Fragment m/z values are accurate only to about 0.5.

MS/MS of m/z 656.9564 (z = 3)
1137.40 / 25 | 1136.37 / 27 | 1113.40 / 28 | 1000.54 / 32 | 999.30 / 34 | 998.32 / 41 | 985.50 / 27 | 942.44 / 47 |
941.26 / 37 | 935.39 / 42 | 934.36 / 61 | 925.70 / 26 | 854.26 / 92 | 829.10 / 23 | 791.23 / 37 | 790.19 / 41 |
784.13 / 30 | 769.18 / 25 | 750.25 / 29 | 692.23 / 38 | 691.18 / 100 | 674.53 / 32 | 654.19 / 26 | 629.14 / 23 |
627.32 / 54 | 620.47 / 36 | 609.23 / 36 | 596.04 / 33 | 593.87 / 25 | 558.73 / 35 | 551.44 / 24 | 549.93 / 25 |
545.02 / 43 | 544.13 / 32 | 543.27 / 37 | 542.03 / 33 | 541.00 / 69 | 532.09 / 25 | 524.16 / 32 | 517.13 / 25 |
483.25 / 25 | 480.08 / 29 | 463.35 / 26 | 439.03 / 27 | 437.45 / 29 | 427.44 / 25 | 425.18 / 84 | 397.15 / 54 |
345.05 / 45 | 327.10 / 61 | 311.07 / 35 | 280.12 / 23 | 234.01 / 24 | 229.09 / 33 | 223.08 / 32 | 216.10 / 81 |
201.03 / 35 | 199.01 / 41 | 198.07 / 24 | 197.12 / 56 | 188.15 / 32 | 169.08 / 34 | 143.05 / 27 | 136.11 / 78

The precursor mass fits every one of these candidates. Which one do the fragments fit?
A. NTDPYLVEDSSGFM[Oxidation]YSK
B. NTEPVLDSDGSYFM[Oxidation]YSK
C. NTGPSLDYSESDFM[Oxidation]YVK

It's B: NTEPVLDSDGSYFM[Oxidation]YSK. Count of matched b and y ions: 6 for A, 15 for B and 2 for C.

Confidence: 0.99
What each peak is: 691.18 (y5), 854.26 (y6), 216.10 (b2), 136.11 (Y immonium), 397.15 (y3), 345.05 (b3), 199.01 (b2-NH3 or y3++), 998.32 (y8), 692.23 (y5 isotope), 941.26 (y7), 558.73 (b11++), 544.13 (y4), 1113.40 (y9), 654.19 (b6), 769.18 (b7), 234.01 (y2)